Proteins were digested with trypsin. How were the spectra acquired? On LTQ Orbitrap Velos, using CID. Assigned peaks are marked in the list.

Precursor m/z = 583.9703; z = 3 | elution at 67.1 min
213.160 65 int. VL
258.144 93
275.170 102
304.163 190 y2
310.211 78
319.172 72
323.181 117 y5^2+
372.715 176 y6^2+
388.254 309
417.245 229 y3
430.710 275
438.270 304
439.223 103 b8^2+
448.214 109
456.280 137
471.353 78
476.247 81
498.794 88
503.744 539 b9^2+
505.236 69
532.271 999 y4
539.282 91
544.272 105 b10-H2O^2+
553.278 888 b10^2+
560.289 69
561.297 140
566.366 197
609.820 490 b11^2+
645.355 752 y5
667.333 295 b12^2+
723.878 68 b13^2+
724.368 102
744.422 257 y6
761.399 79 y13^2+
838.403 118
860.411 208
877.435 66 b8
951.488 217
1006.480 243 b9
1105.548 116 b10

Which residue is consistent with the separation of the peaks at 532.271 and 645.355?
Delta = 113.084; match: leucine or isoleucine (L/I) (residue mass 113.084).

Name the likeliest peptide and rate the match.
VETHPAELEVLDIQ(+0.98)R, probability 99%

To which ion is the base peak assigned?
m/z 532.271 = y4; the last 4 residues (DIQR), charge 1+.

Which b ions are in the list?
b8, b9, b10, b11, b12 and b13.

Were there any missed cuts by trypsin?
Missed sites: 0.

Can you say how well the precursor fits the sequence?
Theory gives m/z 583.9721; the error is then -3.1 ppm.